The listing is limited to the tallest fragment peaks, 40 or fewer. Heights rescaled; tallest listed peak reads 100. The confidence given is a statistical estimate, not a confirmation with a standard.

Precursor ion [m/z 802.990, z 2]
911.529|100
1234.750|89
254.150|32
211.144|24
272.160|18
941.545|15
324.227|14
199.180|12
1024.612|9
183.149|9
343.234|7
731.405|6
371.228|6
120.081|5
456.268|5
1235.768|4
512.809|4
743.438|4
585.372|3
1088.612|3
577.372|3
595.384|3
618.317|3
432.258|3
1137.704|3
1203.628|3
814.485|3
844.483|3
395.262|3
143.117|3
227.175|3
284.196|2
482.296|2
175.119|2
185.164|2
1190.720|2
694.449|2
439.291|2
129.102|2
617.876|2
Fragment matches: 175.12 is y1+ +R, 585.37 is y5+, 743.44 is y7+ +GT, 814.49 is y8+ +A, 911.53 is y9+ +P, 456.27 is y9++, 1024.61 is y10+ +L, 512.81 is y10++, 1137.70 is y11+ +L, 1234.75 is y12+ +P, 617.88 is y12++, 272.16 is b3+ +ASL, 371.23 is b4+ +V, 694.45 is b7+ +PLL, 254.15 is b3-H2O+, 343.23 is a4+, 183.15 is internal PL-CO, 199.18 is internal LL-CO, 211.14 is internal PL, 227.18 is internal LL, 324.23 is internal PLL, 395.26 is internal LLPA
Candidate peptides:
* ASLVPLLPAGTPLTVR (prob. 99%)
Formula: C74H129N19O20 | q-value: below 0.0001 | Protein: ARP5 protein (SMACR_00961, A0A8S8ZTG8) | Location: 697-712 | Organism: Sordaria macrospora | Stretches of unproven order: A1-L3, G10-T11, P12-V15

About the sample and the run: Taxonomy: Sordaria macrospora. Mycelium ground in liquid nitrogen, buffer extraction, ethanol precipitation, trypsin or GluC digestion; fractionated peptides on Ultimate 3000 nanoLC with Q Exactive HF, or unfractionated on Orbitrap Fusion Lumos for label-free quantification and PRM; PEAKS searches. Sample conditions: strain: R19027 (wild type); genotype: wild type; genome: PRJNA391581; material: mycelium; time: 7 days; medium: BMM liquid medium; method: trypsin digestion, pH 8. Proteolysis was carried out with trypsin.